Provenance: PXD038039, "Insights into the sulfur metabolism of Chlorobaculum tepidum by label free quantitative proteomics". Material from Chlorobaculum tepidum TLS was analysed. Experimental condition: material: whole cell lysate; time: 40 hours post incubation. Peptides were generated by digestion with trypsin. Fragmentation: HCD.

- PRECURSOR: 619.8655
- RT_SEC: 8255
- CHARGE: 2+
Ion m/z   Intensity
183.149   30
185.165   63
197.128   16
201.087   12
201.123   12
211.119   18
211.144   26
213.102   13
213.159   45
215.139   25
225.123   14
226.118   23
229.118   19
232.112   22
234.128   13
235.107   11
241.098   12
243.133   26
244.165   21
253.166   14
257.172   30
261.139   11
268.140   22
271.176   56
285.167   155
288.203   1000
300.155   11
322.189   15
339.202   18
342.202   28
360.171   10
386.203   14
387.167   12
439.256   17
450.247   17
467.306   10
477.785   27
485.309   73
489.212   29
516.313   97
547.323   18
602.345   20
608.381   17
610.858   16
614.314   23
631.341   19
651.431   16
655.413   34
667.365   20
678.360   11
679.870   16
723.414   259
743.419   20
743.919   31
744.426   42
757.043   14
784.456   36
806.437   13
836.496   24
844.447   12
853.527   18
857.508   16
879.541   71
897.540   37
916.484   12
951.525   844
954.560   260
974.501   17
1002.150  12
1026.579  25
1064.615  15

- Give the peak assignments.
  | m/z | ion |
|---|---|
| 183.149 | internal PI-CO |
| 201.123 | internal LD-CO |
| 211.144 | internal PI |
| 229.118 | internal LD |
| 257.172 | a3 |
| 268.140 | b3-NH3 |
| 271.176 | y2-NH3 |
| 285.167 | b3 |
| 288.203 | y2 |
| 342.202 | internal ILD |
| 386.203 | y3-NH3 |
| 439.256 | internal PILD |
| 477.785 | y8++ |
| 516.313 | y4 |
| 547.323 | y9-NH3++ |
| 608.381 | b6 |
| 610.858 | parent-H2O++ |
| 614.314 | y5-NH3 |
| 631.341 | y5 |
| 667.365 | internal PILDLD |
| 723.414 | b7 |
| 744.426 | y6 |
| 836.496 | b8 |
| 857.508 | y7 |
| 951.525 | b9 |
| 954.560 | y8 |
| 1064.615 | b10 |

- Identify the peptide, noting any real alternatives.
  {"GARPILDLDLR": "99%"}